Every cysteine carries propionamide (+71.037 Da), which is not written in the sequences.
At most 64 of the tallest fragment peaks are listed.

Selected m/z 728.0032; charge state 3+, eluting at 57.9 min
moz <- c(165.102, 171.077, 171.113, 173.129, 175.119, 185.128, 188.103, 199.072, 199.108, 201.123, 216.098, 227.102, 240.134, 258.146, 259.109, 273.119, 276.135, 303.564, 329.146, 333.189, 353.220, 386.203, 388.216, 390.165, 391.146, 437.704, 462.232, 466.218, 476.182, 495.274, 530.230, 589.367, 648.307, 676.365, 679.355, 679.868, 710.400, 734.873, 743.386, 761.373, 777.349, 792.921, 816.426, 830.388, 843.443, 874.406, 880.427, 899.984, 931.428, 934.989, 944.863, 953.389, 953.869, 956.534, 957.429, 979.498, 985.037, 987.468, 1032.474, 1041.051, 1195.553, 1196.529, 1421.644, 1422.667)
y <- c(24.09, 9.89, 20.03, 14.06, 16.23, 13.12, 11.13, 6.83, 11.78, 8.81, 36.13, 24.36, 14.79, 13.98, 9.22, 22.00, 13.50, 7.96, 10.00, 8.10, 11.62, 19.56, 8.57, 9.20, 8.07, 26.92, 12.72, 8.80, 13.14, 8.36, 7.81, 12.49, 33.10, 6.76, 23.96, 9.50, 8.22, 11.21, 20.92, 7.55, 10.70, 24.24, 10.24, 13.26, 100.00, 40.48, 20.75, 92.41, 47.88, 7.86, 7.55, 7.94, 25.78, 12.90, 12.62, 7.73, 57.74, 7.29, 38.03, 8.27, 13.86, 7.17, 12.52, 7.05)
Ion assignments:
* 171.113 = b2
* 175.119 = y1
* 240.134 = b3-H2O
* 258.146 = b3
* 333.189 = y3
* 353.220 = b4-H2O
* 390.165 = internal PEY
* 391.146 = internal SSTD
* 437.704 = y7 2+
* 462.232 = y4
* 466.218 = y8 2+
* 648.307 = y5
* 761.373 = b8
* 777.349 = y6
* 874.406 = y7
* 931.428 = y8
* 987.468 = b10
* 1032.474 = y9
* 1195.553 = y10
* 1421.644 = y12
Likeliest peptide: GISISSTDPEYTGPEWESAR 0.99
Elemental formula: C94H140N24O36
Theoretical neutral mass: 2180.9862 Da
Explained intensity: 31%
Cleavages seen: 12 of 19
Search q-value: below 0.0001
From protein: Spartin (SPART, A0JNJ3)

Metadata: Material from Bos taurus was analysed. The sample: strain: German Holstein; material: kidney cortex and medulla; medium: total mixed ration, 15% crude protein. The peptides result from digestion with trypsin. Note that the instrument was Q Exactive HF.